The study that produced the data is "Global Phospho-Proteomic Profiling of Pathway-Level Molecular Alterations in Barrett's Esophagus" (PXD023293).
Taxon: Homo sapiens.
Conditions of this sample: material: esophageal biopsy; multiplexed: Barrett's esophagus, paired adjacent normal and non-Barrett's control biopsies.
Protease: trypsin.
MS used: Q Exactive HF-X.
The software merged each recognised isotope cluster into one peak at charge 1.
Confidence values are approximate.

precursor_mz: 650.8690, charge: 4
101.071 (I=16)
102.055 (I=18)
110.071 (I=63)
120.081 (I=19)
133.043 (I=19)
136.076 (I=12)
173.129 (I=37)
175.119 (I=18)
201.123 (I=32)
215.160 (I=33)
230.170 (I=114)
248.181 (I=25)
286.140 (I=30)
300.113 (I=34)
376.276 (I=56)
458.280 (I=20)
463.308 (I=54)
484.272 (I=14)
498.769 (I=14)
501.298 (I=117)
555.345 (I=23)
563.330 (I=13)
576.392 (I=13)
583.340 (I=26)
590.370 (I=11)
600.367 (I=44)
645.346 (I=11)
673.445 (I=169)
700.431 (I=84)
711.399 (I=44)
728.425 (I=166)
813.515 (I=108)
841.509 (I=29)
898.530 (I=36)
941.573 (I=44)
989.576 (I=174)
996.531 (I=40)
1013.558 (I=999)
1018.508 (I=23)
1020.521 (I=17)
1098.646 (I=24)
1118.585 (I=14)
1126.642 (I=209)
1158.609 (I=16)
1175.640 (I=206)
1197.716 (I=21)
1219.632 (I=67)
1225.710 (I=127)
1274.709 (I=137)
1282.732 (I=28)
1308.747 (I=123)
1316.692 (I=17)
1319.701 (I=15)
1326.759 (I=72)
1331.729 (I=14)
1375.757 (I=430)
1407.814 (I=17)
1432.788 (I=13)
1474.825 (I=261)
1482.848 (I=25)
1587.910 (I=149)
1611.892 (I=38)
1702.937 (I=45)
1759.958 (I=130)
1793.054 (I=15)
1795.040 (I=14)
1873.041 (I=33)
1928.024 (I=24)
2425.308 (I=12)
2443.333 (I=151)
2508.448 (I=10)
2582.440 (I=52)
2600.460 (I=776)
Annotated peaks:
* 376.276 = y1 +K(tmt)
* 463.308 = y2 +S
* 576.392 = y3 +L
* 673.445 = y4 +P
* 989.576 = y6 +C(cam)R
* 1175.640 = y8 +GE
* 1274.709 = y9 +V
* 1375.757 = y10 +T
* 1474.825 = y11 +V
* 1587.910 = y12 +I
* 1702.937 = y13 +D
* 1759.958 = y14 +G
* 1873.041 = y15 +I
* 501.298 = b2 +(tmt)-RD
* 600.367 = b3 +V
* 728.425 = b4 +Q
* 841.509 = b5 +I
* 898.530 = b6 +G
* 1013.558 = b7 +D
* 1126.642 = b8 +I
* 1225.710 = b9 +V
* 1326.759 = b10 +T
* 1482.848 = b12 +VG
* 1611.892 = b13 +E
* 1928.024 = b15 +C(cam)R
* 1158.609 = y8-NH3
* 484.272 = b2-NH3
* 583.340 = b3-NH3
* 711.399 = b4-NH3
* 996.531 = b7-NH3
* 498.769 = b7-NH3(2+)
* 1308.747 = b10-H2O
* 1407.814 = b11-H2O
* 700.431 = a4
* 813.515 = a5
* 1098.646 = a8
* 1197.716 = a9
* 2600.460 = p
* 173.129 = internal VT-CO
* 201.123 = internal VT
* 286.140 = internal IGD
* 101.071 = imm(Q)
* 102.055 = imm(E)
* 133.043 = imm(C(cam))
* 230.170 = tag ion
Call: (tmt)-RDVQIGDIVTVGEC(cam)RPLSK(tmt), probability 99%
Molecular formula: C106[13C]8H196N30[15N]2O34S | Explained intensity: 87% | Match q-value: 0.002 | Protein's organism: Homo sapiens | Measured neutral mass: 2599.447 Da | Cleavage: one end was not made by the enzyme